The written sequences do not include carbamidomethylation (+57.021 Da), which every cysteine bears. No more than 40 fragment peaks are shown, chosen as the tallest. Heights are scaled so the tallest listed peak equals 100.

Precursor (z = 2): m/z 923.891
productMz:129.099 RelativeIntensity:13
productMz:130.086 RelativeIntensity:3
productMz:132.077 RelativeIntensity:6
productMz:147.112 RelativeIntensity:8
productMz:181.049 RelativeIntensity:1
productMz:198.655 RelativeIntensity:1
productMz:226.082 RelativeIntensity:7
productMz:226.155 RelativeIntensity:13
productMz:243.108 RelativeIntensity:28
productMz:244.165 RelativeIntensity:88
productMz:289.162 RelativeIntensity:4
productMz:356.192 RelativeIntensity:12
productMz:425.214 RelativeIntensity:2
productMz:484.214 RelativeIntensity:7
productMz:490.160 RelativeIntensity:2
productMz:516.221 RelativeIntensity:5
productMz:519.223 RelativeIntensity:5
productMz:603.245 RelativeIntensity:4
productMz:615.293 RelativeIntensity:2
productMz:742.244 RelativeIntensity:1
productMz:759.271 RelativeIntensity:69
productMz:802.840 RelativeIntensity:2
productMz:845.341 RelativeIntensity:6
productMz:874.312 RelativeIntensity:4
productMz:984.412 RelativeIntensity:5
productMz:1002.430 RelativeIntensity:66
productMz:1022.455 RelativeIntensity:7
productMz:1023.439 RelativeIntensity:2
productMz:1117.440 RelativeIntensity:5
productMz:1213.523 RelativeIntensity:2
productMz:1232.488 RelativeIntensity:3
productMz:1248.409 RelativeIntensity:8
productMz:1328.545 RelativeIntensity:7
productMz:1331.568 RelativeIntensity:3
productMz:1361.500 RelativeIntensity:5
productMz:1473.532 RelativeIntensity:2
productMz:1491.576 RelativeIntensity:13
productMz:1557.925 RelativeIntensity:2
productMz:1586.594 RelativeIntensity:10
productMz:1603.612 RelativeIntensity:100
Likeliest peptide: WESYCIKMDM(ox)DQPK (confidence 0.55); WESYCIKM(ox)DMDQPK (confidence 0.35)
The site of the modification is ambiguous.
Neutral mass: 1845.767 Da
Fragment assignments (first sequence):
147.112,y(1)
244.165,y(2)
484.214,b(7)++
1603.612,b(12)
130.086,y(1)-NH3
226.155,y(2)-H2O
1586.594,b(12)-NH3

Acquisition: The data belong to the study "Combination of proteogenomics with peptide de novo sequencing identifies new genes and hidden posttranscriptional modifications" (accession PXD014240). Species of origin: Sordaria macrospora. Sample details: strain: R19027 (wild type); genotype: wild type; genome: PRJNA391581; material: mycelium; time: 7 days; medium: BMM liquid medium; method: trypsin digestion, pH 8. Proteins were digested with trypsin.